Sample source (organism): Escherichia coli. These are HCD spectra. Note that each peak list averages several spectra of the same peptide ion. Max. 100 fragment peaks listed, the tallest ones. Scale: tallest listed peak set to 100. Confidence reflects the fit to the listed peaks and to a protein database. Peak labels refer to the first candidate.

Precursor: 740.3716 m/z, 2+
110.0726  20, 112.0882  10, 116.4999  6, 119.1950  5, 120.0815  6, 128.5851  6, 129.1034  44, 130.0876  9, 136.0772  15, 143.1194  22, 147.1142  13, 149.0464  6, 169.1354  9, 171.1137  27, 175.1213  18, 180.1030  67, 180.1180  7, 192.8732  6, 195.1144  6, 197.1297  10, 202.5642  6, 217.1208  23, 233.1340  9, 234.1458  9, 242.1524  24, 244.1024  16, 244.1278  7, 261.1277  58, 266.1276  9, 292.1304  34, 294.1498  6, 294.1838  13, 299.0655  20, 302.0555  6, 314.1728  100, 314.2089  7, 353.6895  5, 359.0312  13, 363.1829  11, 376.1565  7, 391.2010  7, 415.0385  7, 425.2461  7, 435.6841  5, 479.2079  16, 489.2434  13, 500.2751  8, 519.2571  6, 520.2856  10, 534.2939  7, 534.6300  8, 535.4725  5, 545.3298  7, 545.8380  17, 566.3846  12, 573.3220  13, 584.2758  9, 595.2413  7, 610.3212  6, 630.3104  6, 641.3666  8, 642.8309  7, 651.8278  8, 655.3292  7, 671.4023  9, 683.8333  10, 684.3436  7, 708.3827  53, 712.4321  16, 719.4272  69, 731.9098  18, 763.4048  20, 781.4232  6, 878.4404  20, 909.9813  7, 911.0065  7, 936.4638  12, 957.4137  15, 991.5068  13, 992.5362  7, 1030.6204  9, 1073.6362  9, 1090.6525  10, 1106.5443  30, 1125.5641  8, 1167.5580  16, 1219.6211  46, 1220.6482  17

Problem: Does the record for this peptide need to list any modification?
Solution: Yes, this peptide carries oxidation on M2.

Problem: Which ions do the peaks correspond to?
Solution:
147.1142: y1 +K
234.1458: y2 +S
353.6895: y6(2+)
763.4048: y7 +G
878.4404: y8 +D
991.5068: y9 +L
1106.5443: y10 +D
1219.6211: y11 +I
610.3212: y11(2+)
683.8333: y12(2+) +M(ox)
261.1277: b2 +IM(ox)
489.2434: b4 +ID
129.1034: y1-H2O
130.0876: y1-NH3
217.1208: y2-NH3
651.8278: y12-CH4SO(2+)
197.1297: b2-CH4SO
425.2461: b4-CH4SO
233.1340: a2
708.3827: precursor-CH4SO(2+)
376.1565: internal M(ox)ID
684.3436: y12(2+) isotope

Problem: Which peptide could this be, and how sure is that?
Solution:
- IM(ox)IDLDGTENKSK: 0.99

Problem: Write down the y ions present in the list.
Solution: y1, y2, y6, y7, y8, y9, y10, y11 and y12.

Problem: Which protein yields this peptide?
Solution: Enolase (eno, P0A6P9), residues 93 to 105.

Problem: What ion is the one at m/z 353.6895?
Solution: Ion: y6(2+). m/z: 353.6895. Corresponds to the last 6 residues (TENKSK), charge 2+.